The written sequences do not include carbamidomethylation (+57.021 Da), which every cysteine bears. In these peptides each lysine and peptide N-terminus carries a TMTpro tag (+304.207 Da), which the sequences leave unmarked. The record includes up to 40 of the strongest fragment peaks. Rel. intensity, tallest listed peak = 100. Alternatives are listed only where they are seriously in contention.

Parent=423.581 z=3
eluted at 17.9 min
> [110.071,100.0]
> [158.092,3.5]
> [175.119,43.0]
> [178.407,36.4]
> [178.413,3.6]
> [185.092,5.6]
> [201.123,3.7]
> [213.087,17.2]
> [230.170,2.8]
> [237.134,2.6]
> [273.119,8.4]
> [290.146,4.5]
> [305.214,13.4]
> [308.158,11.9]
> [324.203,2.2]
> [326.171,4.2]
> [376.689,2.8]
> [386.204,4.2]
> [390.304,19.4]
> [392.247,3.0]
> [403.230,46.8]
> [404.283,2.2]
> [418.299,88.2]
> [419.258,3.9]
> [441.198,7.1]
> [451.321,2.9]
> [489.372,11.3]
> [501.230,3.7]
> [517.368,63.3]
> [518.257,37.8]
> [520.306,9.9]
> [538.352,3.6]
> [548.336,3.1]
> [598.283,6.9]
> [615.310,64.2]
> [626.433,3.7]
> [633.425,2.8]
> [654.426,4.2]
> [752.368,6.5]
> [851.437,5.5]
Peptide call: LVHPDLDR (almost certain)
Modifications: only the fixed ones
Calculated monoisotopic mass: 1267.7209 Da
Explained intensity: 88%
Bond coverage: 7 of 7
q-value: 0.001
Protein's organism: Homo sapiens
Observed mass: 1267.721 Da
Peptide ends: one end was not made by the enzyme
Peak assignments: y1 = 175.119, y2 = 290.146, y3 = 403.230, y4 = 518.257, y5 = 615.310, y5^2+ = 308.158, y6 = 752.368, y6^2+ = 376.689, y7 = 851.437, b1 = 418.299, b2 = 517.368, b3 = 654.426, y1-NH3 = 158.092, y2-NH3 = 273.119, y3-NH3 = 386.204, y4-NH3 = 501.230, y5-NH3 = 598.283, a1 = 390.304, a2 = 489.372, a3 = 626.433, internal PD-CO = 185.092, internal PD = 213.087, internal VH = 237.134, internal PDL = 326.171, internal PDLD = 441.198, immonium H = 110.071, tag ion = 305.214

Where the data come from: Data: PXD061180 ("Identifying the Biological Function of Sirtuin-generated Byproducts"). The sample is from Homo sapiens. Experimental condition: strain: HCT116; material: cell lysate; extract: soluble fraction after 48-58 °C heat gradient; multiplexed treatments: water control, O-acetyl-ADP-ribose, ADP-ribose, nicotinamide, NAD, AMP (1 mM each). The peptides result from digestion with trypsin. Measured on Orbitrap Fusion Lumos (HCD).